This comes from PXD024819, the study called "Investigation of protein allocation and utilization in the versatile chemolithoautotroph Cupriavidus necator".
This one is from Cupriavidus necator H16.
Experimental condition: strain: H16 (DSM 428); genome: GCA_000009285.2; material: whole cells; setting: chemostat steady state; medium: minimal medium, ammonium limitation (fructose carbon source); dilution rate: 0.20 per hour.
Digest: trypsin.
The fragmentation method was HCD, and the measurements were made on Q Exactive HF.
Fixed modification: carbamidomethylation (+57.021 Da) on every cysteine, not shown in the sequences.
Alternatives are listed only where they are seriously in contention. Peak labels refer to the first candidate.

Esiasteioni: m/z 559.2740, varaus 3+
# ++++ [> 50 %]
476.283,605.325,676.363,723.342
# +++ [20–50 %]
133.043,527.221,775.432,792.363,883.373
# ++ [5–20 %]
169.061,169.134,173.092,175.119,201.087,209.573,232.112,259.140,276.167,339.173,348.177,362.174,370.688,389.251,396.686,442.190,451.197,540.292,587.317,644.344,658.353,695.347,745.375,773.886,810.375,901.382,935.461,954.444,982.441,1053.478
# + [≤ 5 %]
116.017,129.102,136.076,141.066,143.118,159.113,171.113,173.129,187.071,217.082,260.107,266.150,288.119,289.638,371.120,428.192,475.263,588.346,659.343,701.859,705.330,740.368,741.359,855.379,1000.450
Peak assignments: 175.119: y1 | 276.167: y2 | 389.251: y3 | 476.283: y4 | 605.325: y5 | 676.363: y6 | 775.432: y7 | 935.461: y8 | 644.344: y11++ | 701.859: y12++ | 745.375: y13++ | 773.886: y14++ | 187.071: b2 | 741.359: b7 | 901.382: b8 | 451.197: b8++ | 1000.450: b9 | 259.140: y2-NH3 | 587.317: y5-H2O | 658.353: y6-H2O | 659.343: y6-NH3 | 169.061: b2-H2O | 371.120: b4-H2O | 527.221: b5-H2O | 723.342: b7-H2O | 362.174: b7-H2O++ | 883.373: b8-H2O | 442.190: b8-H2O++ | 982.441: b9-H2O | 1053.478: b10-H2O | 143.118: VA-CO internal | 171.113: VA internal | 173.092: AE-CO internal | 201.087: AE internal | 217.082: ES internal | 232.112: VC-CO internal | 260.107: VC internal | 288.119: AES internal | 133.043: imm. C(cam)
Proposed peptide: EGSDRPVCVAESITR - 0.99
Modified residues: only the fixed ones | Chemical formula: C67H114N22O26S | Theoretical neutral mass: 1674.7995 Da | Mass error: +0.4 ppm | Matched intensity: 80% | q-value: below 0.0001 | From protein: Acyl dehydratase (H16_A1070, Q0KCR0) | Taxon: Cupriavidus necator | Observed mass: 1674.800 Da